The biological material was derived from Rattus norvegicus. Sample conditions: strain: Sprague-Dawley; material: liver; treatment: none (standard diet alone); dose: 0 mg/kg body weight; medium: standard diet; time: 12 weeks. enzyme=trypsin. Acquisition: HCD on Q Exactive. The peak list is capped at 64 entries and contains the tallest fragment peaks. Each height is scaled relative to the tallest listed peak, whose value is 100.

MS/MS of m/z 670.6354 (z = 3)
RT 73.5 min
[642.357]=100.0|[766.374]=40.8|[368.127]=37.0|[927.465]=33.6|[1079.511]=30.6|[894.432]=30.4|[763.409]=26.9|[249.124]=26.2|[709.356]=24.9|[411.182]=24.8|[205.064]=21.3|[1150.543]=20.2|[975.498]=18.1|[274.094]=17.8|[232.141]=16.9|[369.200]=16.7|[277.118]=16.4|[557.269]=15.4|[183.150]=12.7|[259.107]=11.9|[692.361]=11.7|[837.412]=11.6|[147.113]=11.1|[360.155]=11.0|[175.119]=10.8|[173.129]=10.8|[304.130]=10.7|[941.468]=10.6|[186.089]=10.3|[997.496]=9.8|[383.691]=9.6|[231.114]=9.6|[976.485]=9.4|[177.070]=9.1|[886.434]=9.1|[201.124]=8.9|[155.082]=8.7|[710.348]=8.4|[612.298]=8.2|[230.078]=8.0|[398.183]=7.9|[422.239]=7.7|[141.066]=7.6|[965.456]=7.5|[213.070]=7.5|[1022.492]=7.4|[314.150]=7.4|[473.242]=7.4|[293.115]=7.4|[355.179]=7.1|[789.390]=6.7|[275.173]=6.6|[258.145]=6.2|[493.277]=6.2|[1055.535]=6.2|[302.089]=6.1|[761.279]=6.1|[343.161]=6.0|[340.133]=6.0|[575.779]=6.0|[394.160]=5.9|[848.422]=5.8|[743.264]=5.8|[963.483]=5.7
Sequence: M(+15.99)GYYETVAGGAGAGPGWHGR (prob. 99%)
Formula: C88H124N26O27S; Error: -0.3 ppm; Share of listed intensity explained: 41%; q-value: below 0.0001; Taxon: Rattus norvegicus
Peak labels: 141.066 [b2-CH4SO] | 175.119 [y1] | 177.070 [a2] | 186.089 [int AGG] | 205.064 [b2] | 232.141 [y2] | 304.130 [b3-CH4SO] | 340.133 [a3] | 355.179 [y6²⁺] | 368.127 [b3] | 369.200 [y3] | 383.691 [y7²⁺] | 394.160 [int YET] | 398.183 [int GPGW] | 575.779 [y13²⁺] | 612.298 [y5] | 709.356 [y6] | 743.264 [b6-H2O] | 761.279 [b6] | 766.374 [y7] | 837.412 [y8] | 894.432 [y9] | 1022.492 [y11] | 1079.511 [y12] | 1150.543 [y13]